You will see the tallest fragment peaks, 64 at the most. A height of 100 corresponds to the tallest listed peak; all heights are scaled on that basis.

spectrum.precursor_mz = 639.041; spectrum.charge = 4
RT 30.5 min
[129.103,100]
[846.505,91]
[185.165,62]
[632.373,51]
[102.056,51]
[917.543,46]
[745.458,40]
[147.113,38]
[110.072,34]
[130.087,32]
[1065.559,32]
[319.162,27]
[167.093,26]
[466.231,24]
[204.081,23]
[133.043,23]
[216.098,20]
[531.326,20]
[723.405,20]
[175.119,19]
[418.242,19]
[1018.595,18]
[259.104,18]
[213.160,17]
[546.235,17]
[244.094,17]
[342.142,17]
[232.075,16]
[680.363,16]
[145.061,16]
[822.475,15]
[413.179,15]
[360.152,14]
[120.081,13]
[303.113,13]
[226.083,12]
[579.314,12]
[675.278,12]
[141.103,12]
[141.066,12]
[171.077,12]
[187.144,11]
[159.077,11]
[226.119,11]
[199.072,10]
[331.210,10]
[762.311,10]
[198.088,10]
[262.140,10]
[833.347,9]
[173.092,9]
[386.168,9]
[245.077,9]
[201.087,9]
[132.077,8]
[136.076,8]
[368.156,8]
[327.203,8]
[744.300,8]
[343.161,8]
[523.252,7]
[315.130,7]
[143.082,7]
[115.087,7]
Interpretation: KC[Carbamidomethyl]AADESAENC[Carbamidomethyl]DKSLH[Carbamidomethyl]TLFGDK
Confidence in the match: long shot, 20%
Close rivals: KC[Carbamidomethyl]AADESAENC[Carbamidomethyl]DK[Carbamidomethyl]SLHTLFGDK - long shot, 10%; KC[Carbamidomethyl]AADESAE[Carbamidomethyl]NC[Carbamidomethyl]DKSLHTLFGDK - long shot, 5%
Same sequence; the site is what is uncertain.
Observed mass: 2552.135 Da
Explained peaks for the leading candidate:
[129.103,100] <y1-H2O>
[846.505,91] <none>
[185.165,62] <none>
[632.373,51] <none>
[102.056,51] <imm. E>
[917.543,46] <none>
[745.458,40] <none>
[147.113,38] <y1>
[110.072,34] <imm. H>
[130.087,32] <y1-NH3>
[1065.559,32] <none>
[319.162,27] <y3>
[167.093,26] <none>
[466.231,24] <y4>
[204.081,23] <none>
[133.043,23] <imm. C(cam)>
[216.098,20] <none>
[531.326,20] <none>
[723.405,20] <none>
[175.119,19] <none>
[418.242,19] <none>
[1018.595,18] <none>
[259.104,18] <none>
[213.160,17] <none>
[546.235,17] <b5>
[244.094,17] <none>
[342.142,17] <none>
[232.075,16] <none>
[680.363,16] <y6>
[145.061,16] <none>
[822.475,15] <none>
[413.179,15] <none>
[360.152,14] <none>
[120.081,13] <imm. F>
[303.113,13] <int C[Carbamidomethyl]AA>
[226.083,12] <none>
[579.314,12] <y5>
[675.278,12] <b6>
[141.103,12] <none>
[141.066,12] <none>
[171.077,12] <none>
[187.144,11] <none>
[159.077,11] <none>
[226.119,11] <none>
[199.072,10] <none>
[331.210,10] <none>
[762.311,10] <b7>
[198.088,10] <none>
[262.140,10] <y2>
[833.347,9] <b8>
[173.092,9] <none>
[386.168,9] <none>
[245.077,9] <none>
[201.087,9] <none>
[132.077,8] <none>
[136.076,8] <none>
[368.156,8] <none>
[327.203,8] <none>
[744.300,8] <b7-H2O>
[343.161,8] <none>
[523.252,7] <none>
[315.130,7] <int AEN>
[143.082,7] <none>
[115.087,7] <none>

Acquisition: The sample was obtained from Equus caballus. Sample details: material: synovial fluid; extract: native (no depletion). Digestion enzyme: trypsin. Data were collected on Q Exactive.